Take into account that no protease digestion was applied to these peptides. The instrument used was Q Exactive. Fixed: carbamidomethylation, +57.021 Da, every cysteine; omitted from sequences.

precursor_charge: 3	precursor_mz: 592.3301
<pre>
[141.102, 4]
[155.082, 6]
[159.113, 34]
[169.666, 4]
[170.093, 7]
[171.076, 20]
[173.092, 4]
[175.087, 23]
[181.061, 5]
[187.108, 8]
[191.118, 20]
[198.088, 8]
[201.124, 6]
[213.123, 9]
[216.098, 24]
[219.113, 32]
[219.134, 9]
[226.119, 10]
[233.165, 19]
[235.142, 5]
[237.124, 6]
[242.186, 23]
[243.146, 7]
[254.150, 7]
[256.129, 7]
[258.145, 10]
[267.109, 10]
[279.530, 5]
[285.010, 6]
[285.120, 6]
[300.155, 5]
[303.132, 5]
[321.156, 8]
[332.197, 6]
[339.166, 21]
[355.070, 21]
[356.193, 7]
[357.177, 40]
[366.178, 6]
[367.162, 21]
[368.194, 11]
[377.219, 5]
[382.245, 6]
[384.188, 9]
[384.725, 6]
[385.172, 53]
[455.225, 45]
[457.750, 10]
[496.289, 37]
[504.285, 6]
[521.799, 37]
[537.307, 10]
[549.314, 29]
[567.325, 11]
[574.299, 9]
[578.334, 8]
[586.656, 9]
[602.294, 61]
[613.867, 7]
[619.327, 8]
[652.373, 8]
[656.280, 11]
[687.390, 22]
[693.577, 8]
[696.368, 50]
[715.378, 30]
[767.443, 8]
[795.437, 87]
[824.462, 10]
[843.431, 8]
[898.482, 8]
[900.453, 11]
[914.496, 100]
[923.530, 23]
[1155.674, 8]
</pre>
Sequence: QSSVAFIKPGVNKAEVT
Confidence: 0.90
PTMs: none; Precursor mass error: +3.4 ppm; Explained intensity: 43%; Bonds covered: 7 of 16; Observed mass: 1773.968 Da; Stretches of unproven order: Q1-S2, A5-F6, P9-E15, V16-T17
Marked peaks: 198.088 b2-H2O | 201.124 y2-H2O | 216.098 b2 | 219.134 y2 | 254.150 internal-PGV | 258.145 internal-SVA | 285.120 b3-H2O | 300.155 internal-AEV | 303.132 b3 | 332.197 internal-AFI | 368.194 internal-PGVN | 382.245 internal-KPGV | 384.188 b4-H2O | 385.172 b4-NH3 | 455.225 b5-H2O | 457.750 y9 2+ | 496.289 internal-PGVNK | 521.799 y10 2+ | 567.325 internal-PGVNKA | 586.656 precursor-NH3 3+ | 602.294 b6-H2O | 687.390 y13 2+ | 715.378 b7-H2O | 914.496 y9 | 1155.674 y11